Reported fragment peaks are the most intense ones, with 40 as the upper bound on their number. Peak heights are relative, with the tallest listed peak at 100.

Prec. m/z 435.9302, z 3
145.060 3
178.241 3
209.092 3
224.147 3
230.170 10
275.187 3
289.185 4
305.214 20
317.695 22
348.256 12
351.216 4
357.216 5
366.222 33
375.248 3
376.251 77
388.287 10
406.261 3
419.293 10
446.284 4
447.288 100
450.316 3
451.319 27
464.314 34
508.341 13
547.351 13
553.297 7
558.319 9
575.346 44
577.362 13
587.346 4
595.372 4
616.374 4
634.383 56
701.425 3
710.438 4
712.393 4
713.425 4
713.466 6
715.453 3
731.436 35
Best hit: [+304.2071]-AAQPGS[-18.0106]GK[+304.2071] (fairly high)
Precursor error: -0.8 ppm | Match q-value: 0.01
Labelled peaks:
145.060 3 <?>
178.241 3 <?>
209.092 3 <?>
224.147 3 <?>
230.170 10 <?>
275.187 3 <?>
289.185 4 <y3²⁺>
305.214 20 <cleaved tag>
317.695 22 <y4²⁺>
348.256 12 <a1>
351.216 4 <?>
357.216 5 <y5-H2O²⁺>
366.222 33 <y5²⁺>
375.248 3 <?>
376.251 77 <b1>
388.287 10 <?>
406.261 3 <?>
419.293 10 <a2>
446.284 4 <?>
447.288 100 <b2>
450.316 3 <?>
451.319 27 <y1>
464.314 34 <?>
508.341 13 <y2>
547.351 13 <a3>
553.297 7 <?>
558.319 9 <b3-NH3>
575.346 44 <b3>
577.362 13 <y3>
587.346 4 <?>
595.372 4 <?>
616.374 4 <y4-H2O>
634.383 56 <y4>
701.425 3 <?>
710.438 4 <?>
712.393 4 <b5-NH3>
713.425 4 <y5-H2O>
713.466 6 <?>
715.453 3 <?>
731.436 35 <y5>

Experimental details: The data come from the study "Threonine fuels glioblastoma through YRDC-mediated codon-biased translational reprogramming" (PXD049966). The sample is from Homo sapiens. Sample conditions: strain: GSC456; material: glioblastoma stem cells; health: glioblastoma; fraction: 04. The digestion used trypsin. Tandem mass spectra were obtained on Orbitrap Fusion Lumos by means of HCD fragmentation.